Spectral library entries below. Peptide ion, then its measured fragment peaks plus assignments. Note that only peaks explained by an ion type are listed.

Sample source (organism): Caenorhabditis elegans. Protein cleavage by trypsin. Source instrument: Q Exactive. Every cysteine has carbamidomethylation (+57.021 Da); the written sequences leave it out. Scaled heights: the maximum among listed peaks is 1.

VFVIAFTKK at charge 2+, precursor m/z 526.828
m=84.0814;h=0.212 imm K-NH3
m=86.0970;h=1.000 imm L/I
m=120.0809;h=0.494 imm F
m=129.1023;h=0.358 y1-H2O
m=219.1491;h=0.417 a2
m=247.1440;h=0.382 b2
m=320.1622;h=0.013 AFT internal
m=346.2112;h=0.059 b3
m=376.2557;h=0.014 y3
m=403.7589;h=0.020 y7^2+
m=523.3199;h=0.043 y4
m=594.3587;h=0.124 y5
m=707.4445;h=0.125 y6
m=806.5127;h=0.140 y7
m=953.5835;h=0.015 y8
Conf.: 0.99